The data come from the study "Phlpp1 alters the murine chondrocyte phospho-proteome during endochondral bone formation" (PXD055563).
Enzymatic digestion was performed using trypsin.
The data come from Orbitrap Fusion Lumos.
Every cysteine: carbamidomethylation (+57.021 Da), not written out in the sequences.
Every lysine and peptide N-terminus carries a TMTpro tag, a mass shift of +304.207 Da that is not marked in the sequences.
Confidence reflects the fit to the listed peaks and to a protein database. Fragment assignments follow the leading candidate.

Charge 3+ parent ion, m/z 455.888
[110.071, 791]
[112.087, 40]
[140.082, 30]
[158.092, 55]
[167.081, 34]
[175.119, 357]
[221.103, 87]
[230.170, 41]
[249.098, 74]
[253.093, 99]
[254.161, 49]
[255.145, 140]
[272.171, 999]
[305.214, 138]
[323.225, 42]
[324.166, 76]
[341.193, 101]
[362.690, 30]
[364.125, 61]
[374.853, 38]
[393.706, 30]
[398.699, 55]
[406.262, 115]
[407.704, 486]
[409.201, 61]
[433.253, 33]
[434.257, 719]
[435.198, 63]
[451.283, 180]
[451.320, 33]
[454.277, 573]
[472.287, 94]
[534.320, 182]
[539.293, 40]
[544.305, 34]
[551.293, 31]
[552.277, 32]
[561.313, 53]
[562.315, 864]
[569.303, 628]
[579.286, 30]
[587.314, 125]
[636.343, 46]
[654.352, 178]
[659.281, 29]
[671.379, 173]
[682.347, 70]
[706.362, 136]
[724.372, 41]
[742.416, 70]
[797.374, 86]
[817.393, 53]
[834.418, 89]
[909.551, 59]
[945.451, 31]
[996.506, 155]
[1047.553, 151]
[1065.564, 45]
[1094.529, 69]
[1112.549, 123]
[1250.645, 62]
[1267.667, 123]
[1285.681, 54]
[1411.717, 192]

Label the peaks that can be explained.
110.071 (H immonium) | 112.087 (R-17 immonium) | 158.092 (y1-17) | 175.119 (y1) | 253.093 (int(HD)) | 254.161 (y2-18) | 255.145 (y2-17) | 272.171 (y2) | 305.214 (cleaved tag) | 341.193 (y3-98) | 398.699 (b4-18^2+) | 406.262 (a1) | 407.704 (b4^2+) | 434.257 (b1) | 454.277 (y4-98) | 534.320 (a2) | 544.305 (b2-18) | 562.315 (b2) | 569.303 (y5-98) | 671.379 (a3) | 682.347 (b3-17) | 706.362 (y6-98) | 797.374 (b4-17) | 834.418 (y7-98) | 996.506 (b6-98)

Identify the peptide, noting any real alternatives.
* EQHDLS[Phospho]PR - 99%

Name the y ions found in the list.
y1 and y2.

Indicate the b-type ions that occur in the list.
b1, b2 and b4.